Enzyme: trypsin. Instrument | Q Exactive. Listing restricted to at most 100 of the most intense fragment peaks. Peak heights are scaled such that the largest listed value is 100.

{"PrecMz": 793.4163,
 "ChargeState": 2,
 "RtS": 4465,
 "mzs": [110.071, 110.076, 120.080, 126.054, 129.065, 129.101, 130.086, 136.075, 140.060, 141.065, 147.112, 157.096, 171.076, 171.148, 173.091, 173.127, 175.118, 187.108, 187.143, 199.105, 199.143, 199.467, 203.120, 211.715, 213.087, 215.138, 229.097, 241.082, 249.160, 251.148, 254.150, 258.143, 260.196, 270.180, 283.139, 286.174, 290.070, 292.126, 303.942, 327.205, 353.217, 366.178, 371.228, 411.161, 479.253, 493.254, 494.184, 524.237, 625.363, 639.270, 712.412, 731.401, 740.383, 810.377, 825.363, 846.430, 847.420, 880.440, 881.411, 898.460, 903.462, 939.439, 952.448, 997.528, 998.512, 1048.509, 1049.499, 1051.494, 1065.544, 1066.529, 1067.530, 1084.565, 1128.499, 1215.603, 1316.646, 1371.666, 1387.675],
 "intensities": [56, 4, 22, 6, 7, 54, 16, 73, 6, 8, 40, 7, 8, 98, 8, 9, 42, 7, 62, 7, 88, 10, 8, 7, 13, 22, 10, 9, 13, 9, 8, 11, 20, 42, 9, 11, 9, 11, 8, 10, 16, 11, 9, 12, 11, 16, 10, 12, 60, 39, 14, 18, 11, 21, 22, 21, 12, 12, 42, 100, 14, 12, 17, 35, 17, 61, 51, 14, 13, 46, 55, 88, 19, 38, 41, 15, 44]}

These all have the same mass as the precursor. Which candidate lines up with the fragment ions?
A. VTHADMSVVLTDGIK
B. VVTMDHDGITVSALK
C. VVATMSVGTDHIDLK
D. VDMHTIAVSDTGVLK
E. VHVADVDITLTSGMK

Choice C (VVATMSVGTDHIDLK).

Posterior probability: 0.99
Explained peaks: 110.071 -> imm(H) | 129.101 -> y(1)-18 | 130.086 -> y(1)-17 | 147.112 -> y(1) | 157.096 -> internal VG | 171.148 -> a(2) | 173.091 -> internal AT | 187.108 -> internal SV | 199.143 -> b(2) | 251.148 -> internal HI | 258.143 -> internal VGT | 260.196 -> y(2) | 270.180 -> b(3) | 353.217 -> b(4)-18 | 366.178 -> internal DHI | 371.228 -> b(4) | 411.161 -> internal GTDH | 625.363 -> y(5) | 740.383 -> y(6) | 846.430 -> b(9) | 880.440 -> y(8)-18 | 898.460 -> y(8) | 997.528 -> y(9) | 1067.530 -> y(10)-17 | 1084.565 -> y(10) | 1215.603 -> y(11) | 1316.646 -> y(12) | 1387.675 -> y(13)